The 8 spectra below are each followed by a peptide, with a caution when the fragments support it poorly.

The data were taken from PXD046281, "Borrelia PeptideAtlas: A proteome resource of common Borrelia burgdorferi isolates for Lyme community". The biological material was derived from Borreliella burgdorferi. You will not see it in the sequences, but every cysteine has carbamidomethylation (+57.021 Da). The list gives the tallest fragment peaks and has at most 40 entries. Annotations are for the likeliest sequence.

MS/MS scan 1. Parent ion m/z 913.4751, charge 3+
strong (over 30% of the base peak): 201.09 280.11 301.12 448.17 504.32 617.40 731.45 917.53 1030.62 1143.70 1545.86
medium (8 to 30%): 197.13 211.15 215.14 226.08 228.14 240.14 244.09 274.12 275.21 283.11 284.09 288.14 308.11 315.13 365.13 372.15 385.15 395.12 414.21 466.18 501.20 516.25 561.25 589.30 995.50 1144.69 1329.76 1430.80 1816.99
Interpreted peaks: [(275.21, "y2"), (504.32, "y4"), (617.40, "y5"), (731.45, "y6"), (917.53, "y7"), (1030.62, "y8"), (1143.70, "y9"), (1329.76, "y10"), (1545.86, "y12"), (1816.99, "y15"), (201.09, "b2"), (315.13, "b3"), (372.15, "b4"), (501.20, "b5"), (197.13, "int TI-H2O"), (215.14, "int TI"), (226.08, "int EN-H2O"), (228.14, "int NL"), (244.09, "int EN"), (274.12, "int LC"), (280.11, "int CF-CO"), (283.11, "int ENG-H2O"), (288.14, "int TW"), (301.12, "int ENG"), (308.11, "int CF"), (365.13, "int CFG"), (414.21, "int LWN"), (466.18, "int CFGT"), (516.25, "int IDTW")]
Top hit: AENGELCFGTIDTWILWNLTQKK isolated at M+1
Match confidence: 99%
Not ruled out: none close
Bonds covered: 14 of 22
Precursor neutral mass: 2737.403 Da (M+1 peak)
Order not shown by the fragments: A1-E2, L6-F8, G9-I11, D12-T13, T20-Q21

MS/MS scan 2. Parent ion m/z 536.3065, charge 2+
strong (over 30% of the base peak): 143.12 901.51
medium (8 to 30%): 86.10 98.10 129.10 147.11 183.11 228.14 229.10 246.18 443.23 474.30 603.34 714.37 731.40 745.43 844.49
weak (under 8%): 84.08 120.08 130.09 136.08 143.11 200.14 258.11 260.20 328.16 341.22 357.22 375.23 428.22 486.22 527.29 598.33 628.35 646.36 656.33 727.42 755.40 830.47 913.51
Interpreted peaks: [(147.11, "y1"), (260.20, "y2"), (375.23, "y3"), (228.14, "b2"), (341.22, "b3"), (129.10, "y1-H2O"), (130.09, "y1-NH3"), (357.22, "y3-H2O"), (200.14, "a2"), (84.08, "K-NH3 immonium"), (86.10, "L/I immonium")]
Top hit: LNIKNNN(deam)LK
Match confidence: 45%
Not ruled out: LNIKNN(deam)NLK, 30%; LNIKN(deam)NNLK, 10%
Same sequence; the site is what is uncertain.
Precursor neutral mass: 1070.598 Da

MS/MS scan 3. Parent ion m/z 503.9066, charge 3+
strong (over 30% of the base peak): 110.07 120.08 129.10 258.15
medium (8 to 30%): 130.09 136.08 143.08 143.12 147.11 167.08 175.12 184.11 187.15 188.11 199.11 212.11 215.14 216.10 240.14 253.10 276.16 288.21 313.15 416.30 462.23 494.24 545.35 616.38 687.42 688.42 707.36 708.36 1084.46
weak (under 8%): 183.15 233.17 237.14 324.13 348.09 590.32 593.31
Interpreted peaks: no ion series assigned
Top hit: unidentified
Precursor neutral mass: 1508.698 Da

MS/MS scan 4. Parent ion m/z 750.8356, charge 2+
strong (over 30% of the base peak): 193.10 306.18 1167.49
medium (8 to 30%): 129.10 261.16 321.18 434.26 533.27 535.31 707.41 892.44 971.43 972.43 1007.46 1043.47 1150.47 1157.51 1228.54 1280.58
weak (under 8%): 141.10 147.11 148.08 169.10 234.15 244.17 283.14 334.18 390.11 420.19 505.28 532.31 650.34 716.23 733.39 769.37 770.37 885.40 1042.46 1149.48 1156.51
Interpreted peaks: no ion series assigned
Top hit: no peptide assigned
Precursor neutral mass: 1499.657 Da

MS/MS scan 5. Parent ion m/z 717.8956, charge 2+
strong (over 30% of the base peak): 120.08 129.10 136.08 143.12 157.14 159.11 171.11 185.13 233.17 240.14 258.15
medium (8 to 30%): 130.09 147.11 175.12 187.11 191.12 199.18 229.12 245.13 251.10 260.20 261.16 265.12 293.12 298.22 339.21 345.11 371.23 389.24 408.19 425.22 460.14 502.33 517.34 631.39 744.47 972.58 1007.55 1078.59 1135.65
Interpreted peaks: no ion series assigned
Top hit: no peptide assigned
Precursor neutral mass: 1433.777 Da

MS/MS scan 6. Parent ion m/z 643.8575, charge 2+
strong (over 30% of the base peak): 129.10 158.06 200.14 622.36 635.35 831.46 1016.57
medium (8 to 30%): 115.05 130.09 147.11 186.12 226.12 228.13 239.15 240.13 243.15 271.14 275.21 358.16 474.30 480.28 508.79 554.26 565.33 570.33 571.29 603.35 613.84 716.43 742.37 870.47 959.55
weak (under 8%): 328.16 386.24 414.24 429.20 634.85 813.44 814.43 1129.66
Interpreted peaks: [(147.11, "y1"), (275.21, "y2"), (474.30, "y4"), (603.35, "y5"), (716.43, "y6"), (831.46, "y7"), (959.55, "y8"), (480.28, "y8++"), (1016.57, "y9"), (508.79, "y9++"), (1129.66, "y10"), (565.33, "y10++"), (129.10, "y1-H2O"), (130.09, "y1-NH3"), (386.24, "y3-NH3"), (813.44, "y7-H2O"), (814.43, "y7-NH3"), (634.85, "precursor-H2O++"), (635.35, "precursor-NH3++"), (186.12, "int GK"), (358.16, "int DLE"), (414.24, "int IGKD"), (429.20, "int DLEA")]
Top hit: (ac)-N(deam)IGKDLEAQKK
Match confidence: 80%
Not ruled out: (ac)-NIGKDLEAQKK isolated at M+1, 10%
Either deamidation, or the instrument picked a heavier isotope.
Precursor neutral mass: 1285.700 Da

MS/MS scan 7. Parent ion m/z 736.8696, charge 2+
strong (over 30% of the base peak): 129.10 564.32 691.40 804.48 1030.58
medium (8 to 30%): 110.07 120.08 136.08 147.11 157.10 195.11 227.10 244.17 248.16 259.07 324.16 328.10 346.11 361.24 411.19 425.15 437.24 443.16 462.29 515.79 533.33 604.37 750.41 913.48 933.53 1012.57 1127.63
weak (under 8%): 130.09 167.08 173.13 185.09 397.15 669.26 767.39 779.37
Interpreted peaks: [(147.11, "y1"), (248.16, "y2"), (361.24, "y3"), (462.29, "y4"), (533.33, "y5"), (604.37, "y6"), (691.40, "y7"), (804.48, "y8"), (933.53, "y9"), (1030.58, "y10"), (515.79, "y10++"), (1127.63, "y11"), (564.32, "y11++"), (259.07, "b2"), (346.11, "b3"), (443.16, "b4"), (669.26, "b6"), (129.10, "y1-H2O"), (130.09, "y1-NH3"), (1012.57, "y10-H2O"), (328.10, "b3-H2O"), (425.15, "b4-H2O"), (157.10, "int SP-CO"), (167.08, "int SP-H2O"), (185.09, "int SP"), (195.11, "int PP"), (227.10, "int PE"), (324.16, "int PPE"), (411.19, "int SPPE"), (437.24, "int PPEI")]
Top hit: (pyro)-QM(ox)SPPEISAATLTK
Match confidence: 99%
Not ruled out: none close
Precursor error: +1.2 ppm
Bonds covered: 12 of 13
Precursor neutral mass: 1471.725 Da
Order not shown by the fragments: Q1-M2

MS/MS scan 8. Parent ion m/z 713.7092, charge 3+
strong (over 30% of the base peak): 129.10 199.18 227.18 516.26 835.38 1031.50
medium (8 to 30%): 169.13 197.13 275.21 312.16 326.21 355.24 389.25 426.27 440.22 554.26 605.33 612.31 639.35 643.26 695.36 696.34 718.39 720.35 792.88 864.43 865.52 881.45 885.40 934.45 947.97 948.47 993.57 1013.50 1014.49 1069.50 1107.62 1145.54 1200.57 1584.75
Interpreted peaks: [(275.21, "y2"), (389.25, "y3"), (605.33, "y5"), (720.35, "y6"), (835.38, "y7"), (934.45, "y8"), (1031.50, "y9"), (516.26, "y9++"), (1145.54, "y10"), (1584.75, "y14"), (792.88, "y14++"), (227.18, "b2"), (355.24, "b3"), (426.27, "b4"), (865.52, "b8"), (993.57, "b9"), (1107.62, "b10"), (129.10, "y1-H2O"), (1013.50, "y9-H2O"), (947.97, "y17-NH3++"), (199.18, "a2"), (169.13, "int PV-CO"), (197.13, "int PV"), (312.16, "int PVD"), (440.22, "int PVDQ"), (554.26, "int PVDQN"), (643.26, "int PVDDTN(deam)"), (948.47, "y17-NH3++ M+1"), (1014.49, "y9-H2O M+1")]
Top hit: LLQAKPVDQNPVDDTN(deam)NKK isolated at M+1
Match confidence: 95%
Not ruled out: LLQAKPVDQNPVDDTNN(deam)KK isolated at M+1, 5%
Same sequence; the site is what is uncertain.
Bonds covered: 13 of 18
Precursor neutral mass: 2138.106 Da (M+1 peak)
Order not shown by the fragments: P6-D8, T15-N16